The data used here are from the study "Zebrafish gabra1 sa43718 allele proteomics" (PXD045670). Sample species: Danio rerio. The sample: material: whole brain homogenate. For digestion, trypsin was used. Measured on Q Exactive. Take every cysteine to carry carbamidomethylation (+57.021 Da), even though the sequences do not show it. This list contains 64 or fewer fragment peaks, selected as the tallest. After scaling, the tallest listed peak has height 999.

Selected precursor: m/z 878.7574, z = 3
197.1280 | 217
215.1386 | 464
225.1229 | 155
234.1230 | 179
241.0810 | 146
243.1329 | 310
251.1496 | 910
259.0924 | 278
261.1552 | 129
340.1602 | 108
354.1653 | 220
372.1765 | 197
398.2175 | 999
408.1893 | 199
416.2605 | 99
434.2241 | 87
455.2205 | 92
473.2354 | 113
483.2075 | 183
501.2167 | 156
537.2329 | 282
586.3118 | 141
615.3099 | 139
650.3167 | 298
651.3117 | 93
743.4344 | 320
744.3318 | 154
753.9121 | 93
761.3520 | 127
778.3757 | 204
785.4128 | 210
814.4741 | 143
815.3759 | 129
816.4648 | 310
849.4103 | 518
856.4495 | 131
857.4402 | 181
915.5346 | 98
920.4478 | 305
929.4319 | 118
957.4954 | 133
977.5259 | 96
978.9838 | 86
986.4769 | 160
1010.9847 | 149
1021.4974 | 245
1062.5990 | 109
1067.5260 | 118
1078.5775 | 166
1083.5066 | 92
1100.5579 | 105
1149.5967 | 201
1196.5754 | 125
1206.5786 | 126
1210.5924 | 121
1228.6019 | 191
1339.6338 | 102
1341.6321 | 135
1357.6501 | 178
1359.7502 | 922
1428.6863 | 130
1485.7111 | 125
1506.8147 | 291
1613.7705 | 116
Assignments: 215.1386 a2+, 225.1229 b2-H2O+, 241.0810 int. EE-H2O, 243.1329 b2+, 259.0924 int. EE, 261.1552 y2+, 354.1653 b3-H2O+, 372.1765 b3+, 408.1893 y3+, 473.2354 y4-CH4SO+, 483.2075 b4-H2O+, 501.2167 b4+, 537.2329 y4+, 650.3167 y5+, 761.3520 y6-NH3+, 778.3757 y6+, 785.4128 y7-CH4SO+, 849.4103 y7+, 856.4495 y8-CH4SO+, 920.4478 y8+, 957.4954 y9-CH4SO+, 978.9838 y19-CH4SO++, 986.4769 b8+, 1010.9847 y19++, 1021.4974 y9+, 1067.5260 y20++, 1196.5754 y22++, 1206.5786 y12+, 1210.5924 b10-H2O+, 1228.6019 b10+, 1339.6338 b11-H2O+, 1357.6501 b11+, 1428.6863 b12+, 1485.7111 b13+, 1613.7705 b15+
Sequence: ELEEISERLEEAGGATAAQIEM[+15.9949]NK
Confidence: 99%
Lower-ranked matches: none close
PTMs: oxidation on M22; Chemical formula: C108H180N30O44S; Monoisotopic mass: 2633.2490 Da; Precursor error: +0.5 ppm; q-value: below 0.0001; Order not fixed by the main ion series: E1-L2, S6-R8, L9-E10, G14-A15, N23-K24
Likely also present: IHFPLATYAPVISAEK/2 at m/z 878.99, with 251.1496 b2+, 398.2175 b3+, 434.2241 y4+, 743.4344 y7+, 977.5259 y9+, 1078.5775 y10+, 1359.7502 y13+, 1506.8147 y14+